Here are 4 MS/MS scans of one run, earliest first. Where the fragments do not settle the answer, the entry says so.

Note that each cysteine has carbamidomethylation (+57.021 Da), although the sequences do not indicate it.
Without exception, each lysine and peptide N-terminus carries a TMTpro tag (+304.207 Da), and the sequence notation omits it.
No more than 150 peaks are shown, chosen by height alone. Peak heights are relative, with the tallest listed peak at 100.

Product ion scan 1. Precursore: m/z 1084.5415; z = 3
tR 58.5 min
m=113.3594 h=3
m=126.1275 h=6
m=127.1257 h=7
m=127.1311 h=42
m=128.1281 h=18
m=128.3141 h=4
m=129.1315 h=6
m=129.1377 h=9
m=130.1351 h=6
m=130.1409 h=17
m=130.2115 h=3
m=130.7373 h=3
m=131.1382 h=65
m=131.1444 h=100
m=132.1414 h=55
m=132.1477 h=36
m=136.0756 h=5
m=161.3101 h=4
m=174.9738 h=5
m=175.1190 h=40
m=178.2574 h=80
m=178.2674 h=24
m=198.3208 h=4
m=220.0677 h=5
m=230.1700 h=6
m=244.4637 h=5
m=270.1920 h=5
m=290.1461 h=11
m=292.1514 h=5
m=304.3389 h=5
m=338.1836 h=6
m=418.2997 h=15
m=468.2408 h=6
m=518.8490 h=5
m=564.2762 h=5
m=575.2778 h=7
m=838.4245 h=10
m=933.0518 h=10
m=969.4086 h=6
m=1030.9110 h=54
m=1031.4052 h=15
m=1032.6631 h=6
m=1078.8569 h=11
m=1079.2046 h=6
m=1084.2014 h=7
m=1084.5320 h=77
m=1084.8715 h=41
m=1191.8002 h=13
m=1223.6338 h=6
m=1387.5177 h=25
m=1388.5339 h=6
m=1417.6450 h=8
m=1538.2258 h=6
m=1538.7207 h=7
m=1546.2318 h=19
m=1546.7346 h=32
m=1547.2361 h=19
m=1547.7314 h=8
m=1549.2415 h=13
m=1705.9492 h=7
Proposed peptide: LIIKDCRLEDECEYACGVEDR
Estimated probability: 90%
Lower-ranked matches: none
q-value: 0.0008
Source protein: Titin (Ttn, A2ASS6)
Stretches of unproven order: I2-D5, C6-D10, E11-E13, A15-C16, G17-E19
What each peak is: 126.1275 reporter, 127.1257 reporter, 127.1311 reporter, 128.1281 reporter, 129.1315 reporter, 129.1377 reporter, 130.1351 reporter, 130.1409 reporter, 131.1382 reporter, 131.1444 reporter, 132.1414 reporter, 132.1477 reporter, 136.0756 Imm-Y, 175.1190 y1+, 270.1920 int. RL, 290.1461 y2+, 418.2997 b1+, 575.2778 y5+, 933.0518 b10++, 969.4086 y8+, 1030.9110 y16++, 1031.4052 y16++ 13C, 1078.8569 precursor-NH3+++, 1084.5320 precursor+++, 1084.8715 precursor+++ 13C, 1191.8002 b5+, 1223.6338 b14++, 1387.5177 y11+, 1417.6450 y20++

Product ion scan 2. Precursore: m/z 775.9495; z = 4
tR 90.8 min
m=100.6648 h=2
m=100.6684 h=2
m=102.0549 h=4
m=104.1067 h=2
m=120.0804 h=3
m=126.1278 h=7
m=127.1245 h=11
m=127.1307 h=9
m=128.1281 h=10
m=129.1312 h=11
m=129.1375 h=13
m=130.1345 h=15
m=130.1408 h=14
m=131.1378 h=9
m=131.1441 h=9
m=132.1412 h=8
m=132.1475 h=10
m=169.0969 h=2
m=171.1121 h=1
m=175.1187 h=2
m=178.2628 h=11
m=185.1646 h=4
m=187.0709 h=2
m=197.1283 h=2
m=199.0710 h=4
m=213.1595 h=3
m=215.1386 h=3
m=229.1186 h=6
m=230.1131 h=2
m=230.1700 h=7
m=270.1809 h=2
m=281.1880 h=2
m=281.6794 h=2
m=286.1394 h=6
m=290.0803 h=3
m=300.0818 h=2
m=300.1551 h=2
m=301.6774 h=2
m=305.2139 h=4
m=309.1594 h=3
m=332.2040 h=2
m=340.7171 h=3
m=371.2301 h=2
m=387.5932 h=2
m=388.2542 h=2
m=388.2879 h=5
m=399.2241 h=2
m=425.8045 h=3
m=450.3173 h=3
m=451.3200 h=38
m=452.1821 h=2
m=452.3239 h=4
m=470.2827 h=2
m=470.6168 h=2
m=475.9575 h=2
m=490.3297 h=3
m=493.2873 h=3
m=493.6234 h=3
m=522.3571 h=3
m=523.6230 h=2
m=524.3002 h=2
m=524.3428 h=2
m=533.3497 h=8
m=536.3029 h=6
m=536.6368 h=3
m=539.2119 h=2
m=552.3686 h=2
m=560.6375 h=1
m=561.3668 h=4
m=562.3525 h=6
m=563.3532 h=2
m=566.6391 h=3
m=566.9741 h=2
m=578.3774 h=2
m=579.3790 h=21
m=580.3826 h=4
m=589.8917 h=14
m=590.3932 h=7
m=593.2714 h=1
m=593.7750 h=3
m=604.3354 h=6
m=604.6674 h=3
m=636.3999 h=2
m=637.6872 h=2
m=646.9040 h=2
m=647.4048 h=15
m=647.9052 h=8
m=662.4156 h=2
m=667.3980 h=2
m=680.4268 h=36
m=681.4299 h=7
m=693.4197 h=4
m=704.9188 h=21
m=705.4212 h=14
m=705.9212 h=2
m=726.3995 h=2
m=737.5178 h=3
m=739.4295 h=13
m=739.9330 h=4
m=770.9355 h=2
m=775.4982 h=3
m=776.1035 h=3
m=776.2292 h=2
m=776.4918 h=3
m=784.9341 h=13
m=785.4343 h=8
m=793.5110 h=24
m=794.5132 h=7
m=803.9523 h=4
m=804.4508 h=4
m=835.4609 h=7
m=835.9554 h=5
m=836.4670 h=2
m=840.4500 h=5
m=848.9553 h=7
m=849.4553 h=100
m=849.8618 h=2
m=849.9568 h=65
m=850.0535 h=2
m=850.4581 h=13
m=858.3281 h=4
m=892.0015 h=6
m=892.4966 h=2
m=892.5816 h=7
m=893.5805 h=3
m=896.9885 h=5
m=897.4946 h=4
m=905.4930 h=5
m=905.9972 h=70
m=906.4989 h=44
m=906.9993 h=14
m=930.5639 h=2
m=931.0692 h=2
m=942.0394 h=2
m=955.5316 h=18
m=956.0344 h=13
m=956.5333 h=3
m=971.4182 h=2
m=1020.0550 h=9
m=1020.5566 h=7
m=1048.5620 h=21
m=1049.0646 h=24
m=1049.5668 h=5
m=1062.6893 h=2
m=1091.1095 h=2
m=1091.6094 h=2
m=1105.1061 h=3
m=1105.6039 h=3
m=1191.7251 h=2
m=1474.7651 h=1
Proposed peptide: KLGGTIDDCELVEGLVLTQK
Estimated probability: 99%
Lower-ranked matches: none
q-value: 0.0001
Source protein: T-complex protein 1 subunit delta (Cct4, P80315)
Stretches of unproven order: G3-T5
What each peak is: 102.0549 Imm-E, 126.1278 reporter, 127.1245 reporter, 127.1307 reporter, 128.1281 reporter, 129.1312 reporter, 129.1375 reporter, 130.1345 reporter, 130.1408 reporter, 131.1378 reporter, 131.1441 reporter, 132.1412 reporter, 132.1475 reporter, 171.1121 int. LG, 185.1646 int. LV-CO, 187.0709 int. EG, 197.1283 int. TI-H2O, 213.1595 int. LV, 215.1386 int. TI, 229.1186 int. ID, 230.1131 int. TQ, 270.1809 int. GLV, 281.6794 y2-NH3++, 286.1394 int. VEG, 290.0803 int. CE, 300.1551 int. EGL, 305.2139 whole tag, 332.2040 y3-NH3++, 340.7171 y3++, 388.2542 y4-H2O++, 399.2241 int. LVEG, 425.8045 b2++, 451.3200 y1+, 452.3239 y1+ 13C, 524.3428 b5-H2O++, 533.3497 b5++, 561.3668 y2-H2O+, 562.3525 y2-NH3+, 563.3532 y2-NH3+ 13C, 579.3790 y2+, 580.3826 y2+ 13C, 589.8917 b6++, 590.3932 b6++ 13C, 647.4048 b7++, 647.9052 b7++ 13C, 662.4156 y3-H2O+, 680.4268 y3+, 681.4299 y3+ 13C, 704.9188 b8++, 705.4212 b8++ 13C, 705.9212 b8++ 13C2, 737.5178 b1+, 775.4982 y4-H2O+, 784.9341 b9++, 785.4343 b9++ 13C, 793.5110 y4+, 794.5132 y4+ 13C, 840.4500 b10-H2O++, 849.4553 b10++, 849.9568 b10++ 13C, 850.4581 b10++ 13C2, 892.5816 y5+, 893.5805 y5+ 13C, 896.9885 b11-H2O++, 897.4946 b11-H2O++ 13C, 905.9972 b11++, 906.4989 b11++ 13C, 906.9993 b11++ 13C2, 955.5316 b12++, 956.0344 b12++ 13C, 956.5333 b12++ 13C2, 1020.0550 b13++, 1020.5566 b13++ 13C, 1048.5620 b14++, 1049.0646 b14++ 13C, 1049.5668 b14++ 13C2, 1062.6893 y7+, 1105.1061 b15++, 1105.6039 b15++ 13C, 1191.7251 y8+

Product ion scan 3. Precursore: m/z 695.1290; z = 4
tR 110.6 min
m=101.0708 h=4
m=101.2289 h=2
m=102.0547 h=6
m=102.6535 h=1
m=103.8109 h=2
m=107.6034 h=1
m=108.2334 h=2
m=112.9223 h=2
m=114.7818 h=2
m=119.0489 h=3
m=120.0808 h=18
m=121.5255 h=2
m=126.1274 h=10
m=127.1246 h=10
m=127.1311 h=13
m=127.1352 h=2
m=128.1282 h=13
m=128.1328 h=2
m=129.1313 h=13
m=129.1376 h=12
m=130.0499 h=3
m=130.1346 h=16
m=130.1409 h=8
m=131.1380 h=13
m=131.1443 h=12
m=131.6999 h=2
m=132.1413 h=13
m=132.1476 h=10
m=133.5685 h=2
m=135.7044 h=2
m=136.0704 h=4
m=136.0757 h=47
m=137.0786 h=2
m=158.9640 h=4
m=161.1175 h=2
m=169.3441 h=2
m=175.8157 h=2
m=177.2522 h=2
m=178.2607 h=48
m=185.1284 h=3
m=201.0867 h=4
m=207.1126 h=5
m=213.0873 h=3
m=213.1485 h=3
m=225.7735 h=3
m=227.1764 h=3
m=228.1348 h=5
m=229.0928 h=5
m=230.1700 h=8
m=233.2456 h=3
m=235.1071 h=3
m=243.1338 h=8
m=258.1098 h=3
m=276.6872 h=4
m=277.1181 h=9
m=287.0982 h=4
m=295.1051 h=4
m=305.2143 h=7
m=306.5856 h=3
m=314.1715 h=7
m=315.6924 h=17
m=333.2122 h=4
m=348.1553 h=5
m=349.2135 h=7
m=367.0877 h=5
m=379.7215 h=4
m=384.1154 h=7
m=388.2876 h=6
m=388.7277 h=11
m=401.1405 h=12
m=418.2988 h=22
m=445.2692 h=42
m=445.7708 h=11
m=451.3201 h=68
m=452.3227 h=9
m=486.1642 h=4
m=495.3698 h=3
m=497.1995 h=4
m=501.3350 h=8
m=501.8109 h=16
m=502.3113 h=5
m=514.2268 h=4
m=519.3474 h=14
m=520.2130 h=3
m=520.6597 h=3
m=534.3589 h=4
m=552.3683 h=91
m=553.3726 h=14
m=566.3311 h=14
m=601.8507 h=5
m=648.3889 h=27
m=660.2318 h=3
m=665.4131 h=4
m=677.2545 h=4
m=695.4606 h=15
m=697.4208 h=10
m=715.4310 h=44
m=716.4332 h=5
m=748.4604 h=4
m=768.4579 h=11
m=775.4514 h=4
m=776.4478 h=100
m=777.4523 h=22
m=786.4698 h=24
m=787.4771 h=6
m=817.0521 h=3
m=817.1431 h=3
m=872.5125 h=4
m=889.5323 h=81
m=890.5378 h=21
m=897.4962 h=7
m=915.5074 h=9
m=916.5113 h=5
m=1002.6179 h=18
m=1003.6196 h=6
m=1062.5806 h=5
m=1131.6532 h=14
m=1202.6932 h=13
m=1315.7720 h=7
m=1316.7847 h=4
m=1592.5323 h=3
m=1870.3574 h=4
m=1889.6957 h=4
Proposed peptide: ITEQLIEAINNGDFEAYTK
Estimated probability: 99%
Lower-ranked matches: none
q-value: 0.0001
Source protein: Calcium/calmodulin-dependent protein kinase type II subunit gamma (Camk2g, Q923T9)
Stretches of unproven order: N10-D13
What each peak is: 101.0708 Imm-Q, 102.0547 Imm-E, 120.0808 Imm-F, 126.1274 reporter, 127.1246 reporter, 127.1311 reporter, 127.1352 reporter, 128.1282 reporter, 128.1328 reporter, 129.1313 reporter, 129.1376 reporter, 130.1346 reporter, 130.1409 reporter, 131.1380 reporter, 131.1443 reporter, 132.1413 reporter, 132.1476 reporter, 136.0757 Imm-Y, 137.0786 Imm-Y 13C, 185.1284 int. AI, 201.0867 int. EA, 207.1126 int. AY-CO, 227.1764 int. LI, 228.1348 int. IN, 229.0928 int. NN, 235.1071 int. AY, 243.1338 int. IE, 258.1098 int. EQ, 276.6872 y2++, 277.1181 int. FE, 287.0982 int. NGD, 305.2143 whole tag, 314.1715 int. IEA, 348.1553 int. FEA, 349.2135 y3-H2O++, 401.1405 int. NNGD, 418.2988 b1+, 451.3201 y1+, 452.3227 y1+ 13C, 501.3350 b2-H2O+, 519.3474 b2+, 534.3589 y2-H2O+, 552.3683 y2+, 553.3726 y2+ 13C, 648.3889 b3+, 697.4208 y3-H2O+, 715.4310 y3+, 716.4332 y3+ 13C, 768.4579 y4-H2O+, 776.4478 b4+, 777.4523 b4+ 13C, 786.4698 y4+, 787.4771 y4+ 13C, 872.5125 b5-NH3+, 889.5323 b5+, 890.5378 b5+ 13C, 897.4962 y5-H2O+, 915.5074 y5+, 916.5113 y5+ 13C, 1002.6179 b6+, 1003.6196 b6+ 13C, 1062.5806 y6+, 1131.6532 b7+, 1202.6932 b8+, 1315.7720 b9+, 1316.7847 b9+ 13C

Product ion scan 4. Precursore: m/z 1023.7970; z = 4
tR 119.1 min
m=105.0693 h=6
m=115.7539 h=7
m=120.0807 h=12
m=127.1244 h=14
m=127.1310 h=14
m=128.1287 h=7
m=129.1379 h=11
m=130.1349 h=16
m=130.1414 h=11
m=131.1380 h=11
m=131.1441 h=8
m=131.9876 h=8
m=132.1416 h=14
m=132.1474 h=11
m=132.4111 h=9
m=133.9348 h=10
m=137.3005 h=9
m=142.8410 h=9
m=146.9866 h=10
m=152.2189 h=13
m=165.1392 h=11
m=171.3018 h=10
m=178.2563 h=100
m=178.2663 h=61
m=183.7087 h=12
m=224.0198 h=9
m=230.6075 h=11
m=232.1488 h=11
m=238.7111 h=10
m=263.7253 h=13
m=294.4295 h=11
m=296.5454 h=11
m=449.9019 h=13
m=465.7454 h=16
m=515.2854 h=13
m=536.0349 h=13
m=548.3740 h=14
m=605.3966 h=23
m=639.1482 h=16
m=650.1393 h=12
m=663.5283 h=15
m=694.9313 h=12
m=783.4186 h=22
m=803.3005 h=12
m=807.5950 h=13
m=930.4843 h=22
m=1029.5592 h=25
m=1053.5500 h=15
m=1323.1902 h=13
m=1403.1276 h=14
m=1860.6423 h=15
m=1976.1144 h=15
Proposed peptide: VTDYFVVAGLTDTSTLLDQEINRTDTNSIGPK
Estimated probability: 60%
Lower-ranked matches: none
What each peak is: 120.0807 Imm-F, 127.1244 reporter, 127.1310 reporter, 128.1287 reporter, 129.1379 reporter, 130.1349 reporter, 130.1414 reporter, 131.1380 reporter, 131.1441 reporter, 132.1416 reporter, 132.1474 reporter, 548.3740 y2+, 605.3966 y3+, 783.4186 b4+, 930.4843 b5+, 1029.5592 b6+

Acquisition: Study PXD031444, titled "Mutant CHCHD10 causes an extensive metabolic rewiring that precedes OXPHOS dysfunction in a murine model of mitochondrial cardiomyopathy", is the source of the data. The sample analysed here came from Mus musculus. The sample: material: heart. The digesting enzyme was trypsin. Instrument: Orbitrap Fusion Lumos (fragmentation by HCD).